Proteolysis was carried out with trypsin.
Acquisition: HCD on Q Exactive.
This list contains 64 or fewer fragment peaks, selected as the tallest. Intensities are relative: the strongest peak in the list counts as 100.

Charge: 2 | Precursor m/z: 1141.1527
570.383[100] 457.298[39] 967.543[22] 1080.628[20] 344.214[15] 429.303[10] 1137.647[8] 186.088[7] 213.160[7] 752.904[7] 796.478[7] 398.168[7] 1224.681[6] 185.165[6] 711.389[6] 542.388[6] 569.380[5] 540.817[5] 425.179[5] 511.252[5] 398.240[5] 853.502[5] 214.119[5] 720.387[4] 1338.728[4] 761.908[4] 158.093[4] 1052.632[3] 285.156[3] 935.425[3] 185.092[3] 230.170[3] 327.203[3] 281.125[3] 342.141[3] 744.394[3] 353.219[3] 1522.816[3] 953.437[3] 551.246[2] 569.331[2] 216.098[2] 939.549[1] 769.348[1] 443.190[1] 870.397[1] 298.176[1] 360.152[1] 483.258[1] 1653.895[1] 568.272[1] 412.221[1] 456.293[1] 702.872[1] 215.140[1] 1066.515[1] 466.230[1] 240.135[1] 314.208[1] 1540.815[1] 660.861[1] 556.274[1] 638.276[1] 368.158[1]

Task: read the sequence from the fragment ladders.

The neutral mass of the precursor (m/z 1141.1527, 2+) is 2280.291 Da.

Here is the b series, read from the N-terminus and starting from a proton (1.007):
b1 344.214: +343.207 = N with the terminal +229.16
b2 457.298: +113.084 = L/I
b3 570.383: +113.085 = L/I
b5 796.478: +226.095 = tentatively E + P, order unknown
b6 853.502: +57.024 = G
b7 967.543: +114.041 = N
b8 1080.628: +113.085 = L/I
b9 1137.647: +57.019 = G
b10 1224.681: +87.034 = S
b11 1338.728: +114.047 = N
b13 1540.815: +202.087 = tentatively A + M, or T + T, order unknown
b14 1653.895: +113.080 = L/I
Delta mass, final b ion to full peptide (MH+ minus water): 609.39 = residues left unassigned

These singly charged ions give only part of the sequence: (tmt)-NLL[gap 226.095]GNLGSN[gap 202.087]L[gap 609.39]. Mass does not tell L from I, so L stands for either.

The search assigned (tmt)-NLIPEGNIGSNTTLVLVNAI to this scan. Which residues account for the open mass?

226.095: PE, 226.095 by calculation
202.087: TT, 202.095 by calculation
609.39: VLVNAI, 609.385 by calculation
The whole peptide comes to 2280.289 Da, against 2280.291 measured.

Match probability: 99%
Matched peaks:
m/z 158.093: int. NA-CO
m/z 185.165: int. LV-CO
m/z 186.088: int. NA
m/z 213.160: int. LV
m/z 214.119: int. VN
m/z 215.140: int. TL
m/z 216.098: int. NT
m/z 230.170: intact tag
m/z 285.156: int. GNI
m/z 314.208: int. TLV
m/z 327.203: int. LVN
m/z 344.214: b1
m/z 360.152: int. GSNT
m/z 398.168: int. PEGN
m/z 398.240: y4-H2O
m/z 429.303: a2
m/z 457.298: b2
m/z 511.252: int. PEGNI
m/z 542.388: a3
m/z 568.272: int. PEGNIG
m/z 570.383: b3
m/z 796.478: b5
m/z 853.502: b6
m/z 939.549: a7
m/z 967.543: b7
m/z 1052.632: a8
m/z 1080.628: b8
m/z 1137.647: b9
m/z 1224.681: b10
m/z 1338.728: b11
m/z 1522.816: b13-H2O
m/z 1540.815: b13
m/z 1653.895: b14